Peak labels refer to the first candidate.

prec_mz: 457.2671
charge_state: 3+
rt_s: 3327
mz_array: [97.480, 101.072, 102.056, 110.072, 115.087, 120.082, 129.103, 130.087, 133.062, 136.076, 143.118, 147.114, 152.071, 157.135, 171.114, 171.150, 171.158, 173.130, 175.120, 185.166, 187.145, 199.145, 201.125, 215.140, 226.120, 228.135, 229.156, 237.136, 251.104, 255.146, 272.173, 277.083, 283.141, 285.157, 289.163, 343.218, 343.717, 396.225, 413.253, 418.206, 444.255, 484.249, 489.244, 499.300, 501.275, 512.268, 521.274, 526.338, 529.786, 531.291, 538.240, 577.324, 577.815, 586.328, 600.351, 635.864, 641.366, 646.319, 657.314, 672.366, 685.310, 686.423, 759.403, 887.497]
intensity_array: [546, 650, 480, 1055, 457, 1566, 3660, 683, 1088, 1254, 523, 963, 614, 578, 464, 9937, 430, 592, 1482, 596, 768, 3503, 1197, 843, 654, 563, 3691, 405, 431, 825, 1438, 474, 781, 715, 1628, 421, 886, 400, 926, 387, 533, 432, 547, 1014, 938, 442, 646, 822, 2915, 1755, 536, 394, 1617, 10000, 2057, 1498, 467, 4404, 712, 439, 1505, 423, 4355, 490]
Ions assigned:
- immonium E, 102.056
- int LG-CO, 143.118
- int LG, 171.114
- a2, 171.150
- y1, 175.120
- b2, 199.145
- int LGN, 285.157
- y2, 289.163
- int LGNK, 413.253
- y3, 418.206
- y7²⁺, 444.255
- y8²⁺, 501.275
- y9-NH3²⁺, 521.274
- y9²⁺, 529.786
- y4, 531.291
- y10-H2O²⁺, 577.324
- y10-NH3²⁺, 577.815
- y10²⁺, 586.328
- y11²⁺, 635.864
- y5, 646.319
- y6, 759.403
- y7, 887.497
Best hit: VVLGNKIDLENR
ID confidence: tentative
Not ruled out: VVIGNKIDLENR (tentative)
These differ only by I and L, which have the same mass.

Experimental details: The proteins had been digested by trypsin. Recorded with HCD fragmentation (instrument: Q Exactive).